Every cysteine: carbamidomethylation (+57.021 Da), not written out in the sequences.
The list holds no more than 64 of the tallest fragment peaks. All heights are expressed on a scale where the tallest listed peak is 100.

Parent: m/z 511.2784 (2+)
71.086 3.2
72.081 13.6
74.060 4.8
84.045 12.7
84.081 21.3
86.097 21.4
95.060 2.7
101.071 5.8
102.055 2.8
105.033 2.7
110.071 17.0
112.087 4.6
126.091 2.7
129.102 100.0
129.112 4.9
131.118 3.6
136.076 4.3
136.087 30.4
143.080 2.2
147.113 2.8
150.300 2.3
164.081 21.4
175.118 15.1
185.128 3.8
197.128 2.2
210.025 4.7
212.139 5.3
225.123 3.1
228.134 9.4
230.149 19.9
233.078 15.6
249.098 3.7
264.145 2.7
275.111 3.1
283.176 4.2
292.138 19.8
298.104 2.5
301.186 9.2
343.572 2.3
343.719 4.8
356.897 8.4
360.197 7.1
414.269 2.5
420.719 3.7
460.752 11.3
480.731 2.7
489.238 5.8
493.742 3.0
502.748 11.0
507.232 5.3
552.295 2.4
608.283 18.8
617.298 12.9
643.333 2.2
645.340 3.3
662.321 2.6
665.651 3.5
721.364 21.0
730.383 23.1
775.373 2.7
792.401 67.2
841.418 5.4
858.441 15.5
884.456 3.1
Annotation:
175.12  y(1)
507.23  y(4)
608.28  y(5)
721.36  y(6)
792.40  y(7)
460.75  y(8)^2
230.15  b(2)
301.19  b(3)
414.27  b(4)
775.37  y(7)-NH3
212.14  b(2)-H2O
283.18  b(3)-H2O
74.06  a(1)
84.08  imm K-NH3
86.10  imm L/I
112.09  imm R-NH3
129.11  imm R
Hits:
  TKALTNMSR [99%]
Mods: none; Molecular formula: C41H76N14O14S; Precursor mass error: +3.6 ppm; Protein: Polymerase delta-interacting protein 3 (POLDIP3, Q9BY77); Position in protein: 247-255; Precursor neutral mass: 1020.542 Da

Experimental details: The study covers Homo sapiens and Mus musculus. Digestion enzyme: trypsin. Instrument = Q Exactive.